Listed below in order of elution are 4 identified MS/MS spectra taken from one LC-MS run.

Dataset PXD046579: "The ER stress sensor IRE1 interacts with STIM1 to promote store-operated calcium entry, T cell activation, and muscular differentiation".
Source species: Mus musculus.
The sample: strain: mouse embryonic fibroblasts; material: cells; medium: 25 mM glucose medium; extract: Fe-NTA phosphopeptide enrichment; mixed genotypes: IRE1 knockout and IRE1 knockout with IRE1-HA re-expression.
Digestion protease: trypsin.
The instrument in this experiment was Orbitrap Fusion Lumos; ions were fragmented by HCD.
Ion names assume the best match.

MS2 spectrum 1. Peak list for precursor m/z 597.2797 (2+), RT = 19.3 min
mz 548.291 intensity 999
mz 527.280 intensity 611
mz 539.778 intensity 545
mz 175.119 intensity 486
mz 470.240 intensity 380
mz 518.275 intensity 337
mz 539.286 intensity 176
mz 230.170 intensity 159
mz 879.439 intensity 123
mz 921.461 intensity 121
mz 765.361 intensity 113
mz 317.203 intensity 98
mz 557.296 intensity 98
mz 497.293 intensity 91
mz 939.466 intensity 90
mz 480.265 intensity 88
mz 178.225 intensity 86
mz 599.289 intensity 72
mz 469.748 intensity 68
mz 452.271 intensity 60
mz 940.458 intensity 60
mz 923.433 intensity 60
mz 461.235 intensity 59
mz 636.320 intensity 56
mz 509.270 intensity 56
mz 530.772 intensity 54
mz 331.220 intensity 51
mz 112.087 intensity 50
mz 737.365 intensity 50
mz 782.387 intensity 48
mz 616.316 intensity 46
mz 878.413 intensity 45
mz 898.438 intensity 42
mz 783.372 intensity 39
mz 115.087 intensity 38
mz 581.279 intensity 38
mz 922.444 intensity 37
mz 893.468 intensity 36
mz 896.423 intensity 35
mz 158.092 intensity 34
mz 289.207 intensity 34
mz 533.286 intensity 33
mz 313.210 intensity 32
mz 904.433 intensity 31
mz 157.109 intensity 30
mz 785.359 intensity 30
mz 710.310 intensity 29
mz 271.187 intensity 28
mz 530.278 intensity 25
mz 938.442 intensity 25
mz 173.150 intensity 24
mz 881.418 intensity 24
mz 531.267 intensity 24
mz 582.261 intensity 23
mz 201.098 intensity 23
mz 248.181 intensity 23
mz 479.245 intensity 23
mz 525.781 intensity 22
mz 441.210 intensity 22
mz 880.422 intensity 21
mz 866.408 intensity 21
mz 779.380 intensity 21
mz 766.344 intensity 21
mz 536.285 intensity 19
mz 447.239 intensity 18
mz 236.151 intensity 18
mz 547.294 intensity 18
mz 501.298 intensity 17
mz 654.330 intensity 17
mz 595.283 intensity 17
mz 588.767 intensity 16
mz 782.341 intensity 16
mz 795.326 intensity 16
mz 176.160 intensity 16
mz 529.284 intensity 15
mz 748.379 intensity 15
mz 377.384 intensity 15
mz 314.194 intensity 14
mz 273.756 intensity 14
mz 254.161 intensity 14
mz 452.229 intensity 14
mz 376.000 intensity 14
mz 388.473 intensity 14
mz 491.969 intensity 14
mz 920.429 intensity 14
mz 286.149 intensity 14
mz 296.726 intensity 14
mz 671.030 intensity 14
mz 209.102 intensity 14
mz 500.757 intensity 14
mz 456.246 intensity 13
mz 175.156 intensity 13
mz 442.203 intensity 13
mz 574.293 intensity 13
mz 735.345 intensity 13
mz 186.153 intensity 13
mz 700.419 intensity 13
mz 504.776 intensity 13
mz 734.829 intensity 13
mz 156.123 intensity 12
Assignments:
112.09,imm R-NH3
157.11,y1-H2O
158.09,y1-NH3
175.12,y1
230.17,cleaved tag
289.21,a1
313.21,y2-H2O
314.19,y2-NH3
317.20,b1
331.22,y2
452.27,a2
461.24,b6-H3PO4(2+)
480.27,b2
529.28,y4-H2O
547.29,y4
548.29,precursor-H3PO4(2+)
588.77,precursor-NH3(2+)
616.32,y5-H3PO4
636.32,b4-H3PO4
765.36,b5-H3PO4
779.38,y6-H3PO4
921.46,b6-H3PO4
Interpretation: [TMT6plex]-SYS[Phospho]SERR
Certainty: probable, 90%
Runners-up: [TMT6plex]-SYSS[Phospho]ERR (unlikely, 10%)
Localization is not certain.
Error: +0.7 ppm
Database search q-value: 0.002

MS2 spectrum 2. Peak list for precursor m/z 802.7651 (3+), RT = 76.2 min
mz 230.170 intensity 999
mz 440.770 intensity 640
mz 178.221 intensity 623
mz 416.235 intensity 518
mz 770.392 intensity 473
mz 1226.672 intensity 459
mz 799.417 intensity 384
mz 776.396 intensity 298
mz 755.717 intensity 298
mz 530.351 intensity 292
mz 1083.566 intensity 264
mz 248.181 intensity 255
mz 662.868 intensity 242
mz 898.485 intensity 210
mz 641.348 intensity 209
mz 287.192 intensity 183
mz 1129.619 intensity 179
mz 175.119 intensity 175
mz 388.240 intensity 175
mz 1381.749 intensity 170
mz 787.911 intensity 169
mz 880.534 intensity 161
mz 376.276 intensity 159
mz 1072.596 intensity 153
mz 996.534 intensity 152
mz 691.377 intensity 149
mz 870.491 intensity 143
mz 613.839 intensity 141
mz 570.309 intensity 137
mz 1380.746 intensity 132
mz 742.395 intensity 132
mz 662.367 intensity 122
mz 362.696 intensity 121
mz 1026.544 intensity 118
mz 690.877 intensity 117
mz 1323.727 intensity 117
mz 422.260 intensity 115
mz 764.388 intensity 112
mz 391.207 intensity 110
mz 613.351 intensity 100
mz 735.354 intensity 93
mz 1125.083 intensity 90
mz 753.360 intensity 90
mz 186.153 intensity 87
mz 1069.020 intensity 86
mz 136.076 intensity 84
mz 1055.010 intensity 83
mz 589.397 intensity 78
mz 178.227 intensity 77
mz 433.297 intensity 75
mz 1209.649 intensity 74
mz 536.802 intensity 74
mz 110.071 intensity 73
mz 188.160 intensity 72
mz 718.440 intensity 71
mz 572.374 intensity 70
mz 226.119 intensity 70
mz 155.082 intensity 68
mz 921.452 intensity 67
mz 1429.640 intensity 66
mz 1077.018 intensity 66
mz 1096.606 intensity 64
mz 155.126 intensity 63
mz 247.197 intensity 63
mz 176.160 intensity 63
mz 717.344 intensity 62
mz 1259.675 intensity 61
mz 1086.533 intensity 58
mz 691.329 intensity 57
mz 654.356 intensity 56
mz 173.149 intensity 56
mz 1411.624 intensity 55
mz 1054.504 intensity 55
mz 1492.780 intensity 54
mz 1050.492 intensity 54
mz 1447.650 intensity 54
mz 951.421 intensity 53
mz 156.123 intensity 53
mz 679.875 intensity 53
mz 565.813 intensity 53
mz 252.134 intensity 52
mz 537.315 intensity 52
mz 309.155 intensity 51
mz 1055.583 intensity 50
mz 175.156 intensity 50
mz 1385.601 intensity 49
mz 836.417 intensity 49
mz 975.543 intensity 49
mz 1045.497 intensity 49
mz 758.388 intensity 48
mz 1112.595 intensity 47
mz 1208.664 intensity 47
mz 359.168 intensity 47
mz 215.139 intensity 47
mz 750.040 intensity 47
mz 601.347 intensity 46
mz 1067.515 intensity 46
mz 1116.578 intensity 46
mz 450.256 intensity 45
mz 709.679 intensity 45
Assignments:
175.12,y1
226.12,int. PGA
230.17,cleaved tag
252.13,int. GPP
287.19,b1
309.16,int. GPPG
388.24,a2
416.24,b2
536.80,y8(2+)
570.31,b4
572.37,y3-NH3
589.40,y3
613.35,a5
613.84,y10(2+)
641.35,b5
662.37,y11(2+)
690.88,y12(2+)
691.38,y12(2+) 13C
718.44,y4
742.40,b6
799.42,b7
870.49,a8
898.49,b8
975.54,y7
1026.54,b9
1072.60,y8
1083.57,b10
1112.60,y9-NH3
1129.62,y9
1208.66,y10-H2O
1209.65,y10-NH3
1226.67,y10
1323.73,y11
1380.75,y12
1381.75,y12 13C
Interpretation: [TMT6plex]-GEPGATGVQGPPGPAGEEGK[TMT6plex]R
Certainty: confident, 99%
Error: +1.2 ppm
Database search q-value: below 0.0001

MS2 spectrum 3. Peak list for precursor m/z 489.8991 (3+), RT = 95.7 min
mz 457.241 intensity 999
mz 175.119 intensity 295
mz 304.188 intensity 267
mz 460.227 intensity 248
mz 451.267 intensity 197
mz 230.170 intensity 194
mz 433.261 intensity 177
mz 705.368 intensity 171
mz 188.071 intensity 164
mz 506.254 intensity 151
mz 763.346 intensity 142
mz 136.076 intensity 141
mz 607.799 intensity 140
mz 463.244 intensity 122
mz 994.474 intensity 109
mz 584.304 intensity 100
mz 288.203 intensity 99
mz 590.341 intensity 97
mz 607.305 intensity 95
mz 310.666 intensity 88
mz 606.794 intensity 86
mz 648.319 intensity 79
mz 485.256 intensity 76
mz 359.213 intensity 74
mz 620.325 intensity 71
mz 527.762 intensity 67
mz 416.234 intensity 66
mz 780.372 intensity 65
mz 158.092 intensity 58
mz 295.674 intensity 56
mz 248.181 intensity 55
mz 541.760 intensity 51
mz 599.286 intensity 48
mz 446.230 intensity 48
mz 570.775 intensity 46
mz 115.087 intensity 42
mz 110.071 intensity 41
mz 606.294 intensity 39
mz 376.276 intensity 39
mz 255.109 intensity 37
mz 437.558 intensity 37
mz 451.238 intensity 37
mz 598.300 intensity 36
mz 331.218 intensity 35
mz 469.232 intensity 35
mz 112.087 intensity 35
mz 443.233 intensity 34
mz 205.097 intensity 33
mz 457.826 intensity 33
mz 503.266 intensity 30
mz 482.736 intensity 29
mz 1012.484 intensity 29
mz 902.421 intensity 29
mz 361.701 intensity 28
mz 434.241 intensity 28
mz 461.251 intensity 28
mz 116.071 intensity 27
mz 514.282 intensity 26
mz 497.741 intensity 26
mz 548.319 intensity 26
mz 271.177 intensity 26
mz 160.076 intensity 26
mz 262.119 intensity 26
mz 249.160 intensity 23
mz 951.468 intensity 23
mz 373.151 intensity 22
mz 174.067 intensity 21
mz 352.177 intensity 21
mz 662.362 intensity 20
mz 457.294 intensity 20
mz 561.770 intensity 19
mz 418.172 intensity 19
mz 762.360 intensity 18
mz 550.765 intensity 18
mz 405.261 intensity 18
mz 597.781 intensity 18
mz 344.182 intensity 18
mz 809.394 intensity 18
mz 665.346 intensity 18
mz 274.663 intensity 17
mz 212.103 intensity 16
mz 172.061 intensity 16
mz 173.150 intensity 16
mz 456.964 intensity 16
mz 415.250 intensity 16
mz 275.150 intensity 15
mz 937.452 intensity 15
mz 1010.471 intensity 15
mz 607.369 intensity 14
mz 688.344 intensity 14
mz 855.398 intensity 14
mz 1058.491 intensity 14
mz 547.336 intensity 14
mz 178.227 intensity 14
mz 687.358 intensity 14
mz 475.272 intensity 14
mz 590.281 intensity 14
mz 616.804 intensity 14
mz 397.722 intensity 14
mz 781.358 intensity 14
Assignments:
112.09,imm R-NH3
136.08,imm Y
158.09,y1-NH3
175.12,y1
230.17,cleaved tag
271.18,y2-NH3
288.20,y2
295.67,y4-NH3(2+)
304.19,y4(2+)
331.22,a1
359.21,b1
361.70,y5(2+)
416.23,b2
434.24,y3-NH3
443.23,y6(2+)
451.27,y3
457.24,precursor-H3PO4(3+)
460.23,b6-H3PO4(2+)
485.26,b3-H3PO4
506.25,y8-H3PO4(2+)
541.76,b7-H3PO4(2+)
590.34,y4-NH3
598.30,b8-H3PO4(2+)
607.37,y4
648.32,b4-H3PO4
705.37,y5-NH3
763.35,b5-H3PO4
Interpretation: [TMT6plex]-EGS[Phospho]YDRYLR
Certainty: confident, 99%
Error: -0.2 ppm
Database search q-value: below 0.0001

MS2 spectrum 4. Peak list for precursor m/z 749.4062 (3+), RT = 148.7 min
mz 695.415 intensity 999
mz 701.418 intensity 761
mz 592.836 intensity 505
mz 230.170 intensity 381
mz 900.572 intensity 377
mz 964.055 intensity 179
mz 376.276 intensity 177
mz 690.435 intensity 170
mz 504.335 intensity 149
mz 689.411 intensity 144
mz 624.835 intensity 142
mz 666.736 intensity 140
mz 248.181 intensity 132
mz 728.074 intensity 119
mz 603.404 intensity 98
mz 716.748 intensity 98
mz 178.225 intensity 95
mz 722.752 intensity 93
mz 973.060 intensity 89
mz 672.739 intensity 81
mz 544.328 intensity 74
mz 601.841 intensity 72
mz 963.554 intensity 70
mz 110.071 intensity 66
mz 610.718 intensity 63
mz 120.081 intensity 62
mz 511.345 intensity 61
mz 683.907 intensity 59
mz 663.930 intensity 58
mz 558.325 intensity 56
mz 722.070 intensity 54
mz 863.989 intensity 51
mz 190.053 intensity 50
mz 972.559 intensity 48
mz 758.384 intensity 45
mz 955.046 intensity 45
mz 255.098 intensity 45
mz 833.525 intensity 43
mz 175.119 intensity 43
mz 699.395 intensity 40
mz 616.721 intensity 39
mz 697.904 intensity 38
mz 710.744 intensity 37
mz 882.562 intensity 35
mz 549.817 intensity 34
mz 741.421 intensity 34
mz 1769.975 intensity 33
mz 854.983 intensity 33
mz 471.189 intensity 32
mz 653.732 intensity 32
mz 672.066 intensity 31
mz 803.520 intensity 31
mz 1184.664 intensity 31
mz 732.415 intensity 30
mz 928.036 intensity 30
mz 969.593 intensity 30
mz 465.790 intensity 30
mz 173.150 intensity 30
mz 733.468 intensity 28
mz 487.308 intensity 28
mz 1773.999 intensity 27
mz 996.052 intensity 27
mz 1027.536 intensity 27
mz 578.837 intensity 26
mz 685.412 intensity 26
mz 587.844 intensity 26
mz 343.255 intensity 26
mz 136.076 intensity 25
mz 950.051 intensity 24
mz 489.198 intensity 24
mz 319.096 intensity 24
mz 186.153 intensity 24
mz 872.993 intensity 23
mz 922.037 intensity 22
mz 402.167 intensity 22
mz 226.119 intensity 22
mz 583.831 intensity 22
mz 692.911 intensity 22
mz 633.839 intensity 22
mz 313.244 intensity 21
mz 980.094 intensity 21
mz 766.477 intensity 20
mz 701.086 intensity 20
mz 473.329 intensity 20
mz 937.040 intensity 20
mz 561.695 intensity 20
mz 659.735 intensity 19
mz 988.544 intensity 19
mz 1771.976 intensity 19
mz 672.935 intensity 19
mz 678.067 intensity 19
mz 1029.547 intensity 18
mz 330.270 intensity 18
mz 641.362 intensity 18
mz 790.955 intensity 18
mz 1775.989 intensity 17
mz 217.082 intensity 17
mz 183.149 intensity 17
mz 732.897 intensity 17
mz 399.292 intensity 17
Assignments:
120.08,imm F
190.05,b1
230.17,cleaved tag
255.10,b2-CH4SO
319.10,b2
376.28,y1
402.17,b3-CH4SO
487.31,y2-NH3
489.20,b4-CH4SO
504.34,y2
603.40,y3
624.84,b8-H3PO4(2+)
663.93,y8-H3PO4(2+)
690.44,y4
716.75,precursor-H3PO4(3+)
728.07,precursor-CH4SO(3+)
758.38,b6-CH4SO
803.52,y5
882.56,y6-H2O
900.57,y6
969.59,y7-H3PO4
980.09,y13-H3PO4(2+)
Interpretation: [Acetyl]-M[Oxidation]EFSIRK[TMT6plex]S[Phospho]PLSVQK[TMT6plex]
Certainty: probable, 95%
Error: +0.9 ppm